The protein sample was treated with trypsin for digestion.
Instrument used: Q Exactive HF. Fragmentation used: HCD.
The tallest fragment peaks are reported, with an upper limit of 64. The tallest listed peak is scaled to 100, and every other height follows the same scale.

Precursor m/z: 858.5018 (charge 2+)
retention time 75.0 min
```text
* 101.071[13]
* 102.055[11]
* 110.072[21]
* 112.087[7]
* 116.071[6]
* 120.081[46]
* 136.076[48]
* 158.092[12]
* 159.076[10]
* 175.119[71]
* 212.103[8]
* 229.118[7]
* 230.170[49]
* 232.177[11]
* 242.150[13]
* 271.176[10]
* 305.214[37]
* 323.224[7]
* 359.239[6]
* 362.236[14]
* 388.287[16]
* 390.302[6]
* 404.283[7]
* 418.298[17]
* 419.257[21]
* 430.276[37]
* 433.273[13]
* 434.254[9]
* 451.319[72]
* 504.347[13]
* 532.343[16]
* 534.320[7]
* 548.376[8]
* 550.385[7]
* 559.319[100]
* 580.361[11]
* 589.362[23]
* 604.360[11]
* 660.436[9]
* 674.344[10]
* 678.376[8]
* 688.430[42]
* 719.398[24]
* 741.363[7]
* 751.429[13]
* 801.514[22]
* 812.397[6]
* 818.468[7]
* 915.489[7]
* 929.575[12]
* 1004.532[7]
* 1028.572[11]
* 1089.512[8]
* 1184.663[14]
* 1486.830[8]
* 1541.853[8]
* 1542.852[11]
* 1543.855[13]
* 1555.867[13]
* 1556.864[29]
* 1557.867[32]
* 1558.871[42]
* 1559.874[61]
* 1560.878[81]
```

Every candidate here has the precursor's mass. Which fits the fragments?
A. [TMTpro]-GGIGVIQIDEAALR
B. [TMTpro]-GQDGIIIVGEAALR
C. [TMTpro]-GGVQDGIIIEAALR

Choice A ([TMTpro]-GGIGVIQIDEAALR).

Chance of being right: 99%
Fragment annotation: 559.319 [y5] | 175.119 [y1] | 688.430 [b5] | 430.276 [y4] | 305.214 [tag ion] | 589.362 [b4] | 801.514 [b6] | 419.257 [b2] | 532.343 [b3] | 362.236 [b1] | 1184.663 [y11] | 101.071 [immonium Q] | 504.347 [a3] | 158.092 [y1-17] | 929.575 [b7] | 102.055 [immonium E] | 1028.572 [y9] | 271.176 [y2-17] | 674.344 [y6] | 660.436 [a5] | 915.489 [y8] | 112.087 [immonium R-17] | 359.239 [y3]